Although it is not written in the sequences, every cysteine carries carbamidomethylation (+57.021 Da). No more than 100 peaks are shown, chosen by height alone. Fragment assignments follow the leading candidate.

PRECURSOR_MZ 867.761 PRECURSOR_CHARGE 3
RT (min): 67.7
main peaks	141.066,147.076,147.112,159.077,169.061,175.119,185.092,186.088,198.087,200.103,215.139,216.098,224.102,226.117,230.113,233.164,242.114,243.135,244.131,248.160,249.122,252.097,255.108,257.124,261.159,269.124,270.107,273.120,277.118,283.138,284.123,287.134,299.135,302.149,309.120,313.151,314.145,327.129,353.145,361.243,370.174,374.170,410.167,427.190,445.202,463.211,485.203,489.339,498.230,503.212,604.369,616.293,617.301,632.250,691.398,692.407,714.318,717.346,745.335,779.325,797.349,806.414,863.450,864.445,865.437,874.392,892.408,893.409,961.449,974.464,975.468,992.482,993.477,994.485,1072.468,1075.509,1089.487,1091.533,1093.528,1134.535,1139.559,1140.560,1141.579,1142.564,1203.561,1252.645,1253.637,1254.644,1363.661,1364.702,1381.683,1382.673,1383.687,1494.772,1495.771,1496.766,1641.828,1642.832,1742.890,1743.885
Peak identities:
y_1 +K	147.112
y_2 +T	248.160
y_3 +I	361.243
y_4 +K	489.339
y_5 +D	604.369
y_6 +S	691.398
y_7 +D	806.414
y_8 +G	863.450
y_9 +E	992.482
y_10 +F	1139.559
y_11 +L	1252.645
y_12 +E	1381.683
y_13 +L	1494.772
y_14 +F	1641.828
y_15 +T	1742.890
b_3 +GAQ	257.124
b_4 +G	314.145
y_9-18	974.464
y_9-17	975.468
y_12-18	1363.661
b_6-18	498.230
b_12-18	1089.487
b_13-17	1203.561
internal GSQ-18	255.108
internal QGT-18	269.124
internal GSQ	273.120
internal QGT	287.134
y_6 iso1	692.407
y_9 iso1	993.477
y_9 iso2	994.485
y_10 iso1	1140.560
y_13 iso1	1495.771
y_13 iso2	1496.766
y_14 iso1	1642.832
y_15 iso1	1743.885
Candidate sequences: {"GAQGTTGSQATFLELFEGDSDKITK": 0.99}
PTMs: none
Matched intensity: 47%
Backbone bonds with an ion: 17 of 24
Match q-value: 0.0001
Protein: Adenylosuccinate lyase (MMYC01_207754, A0A175VTG3)
Observed mass: 2600.261 Da
Residues the ladder does not order: G1-Q3, T5-A10

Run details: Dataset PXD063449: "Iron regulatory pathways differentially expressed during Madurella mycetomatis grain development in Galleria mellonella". Sample organism: Madurella mycetomatis. The sample: strain: MM55; material: mycelia; treatment: iron limitation; time: 7 days; medium: iron-deplete yeast nitrogen base with glucose and glutamine, pH 6.5; extract: SDS lysate, FASP tryptic digest. The protease here was trypsin. Data were collected with HCD fragmentation on Q Exactive.